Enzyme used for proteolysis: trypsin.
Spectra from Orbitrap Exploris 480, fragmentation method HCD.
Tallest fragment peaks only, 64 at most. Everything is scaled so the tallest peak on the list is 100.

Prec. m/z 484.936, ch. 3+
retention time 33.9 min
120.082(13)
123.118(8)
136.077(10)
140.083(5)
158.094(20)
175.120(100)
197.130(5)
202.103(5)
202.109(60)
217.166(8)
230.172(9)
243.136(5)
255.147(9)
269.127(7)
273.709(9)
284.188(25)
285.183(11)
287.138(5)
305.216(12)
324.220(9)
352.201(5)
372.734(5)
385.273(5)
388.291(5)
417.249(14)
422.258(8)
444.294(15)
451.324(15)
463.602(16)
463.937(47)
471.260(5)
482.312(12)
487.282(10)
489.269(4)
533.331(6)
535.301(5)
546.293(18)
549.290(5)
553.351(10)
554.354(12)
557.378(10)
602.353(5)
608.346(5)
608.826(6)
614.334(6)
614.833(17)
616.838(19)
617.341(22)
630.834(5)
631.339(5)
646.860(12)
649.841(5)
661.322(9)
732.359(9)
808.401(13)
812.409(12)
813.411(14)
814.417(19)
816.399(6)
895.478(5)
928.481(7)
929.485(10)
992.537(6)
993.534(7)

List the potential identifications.
- [+304.2071]-RLM[+15.9949]ADELER (99%)

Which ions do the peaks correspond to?
* 158.09 = y1-NH3
* 175.12 = y1
* 287.14 = y2-NH3
* 305.22 = intact tag
* 417.25 = y3
* 463.60 = precursor-CH4SO^3+
* 546.29 = y4
* 557.38 = b2-NH3
* 630.83 = b8-H2O^2+
* 631.34 = b8-H2O^2+ iso1
* 661.32 = y5
* 732.36 = y6
* 928.48 = y8-CH4SO

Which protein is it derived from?
Protein diaphanous homolog 1 (Diaph1, Q5DTQ4), residues 64 to 72.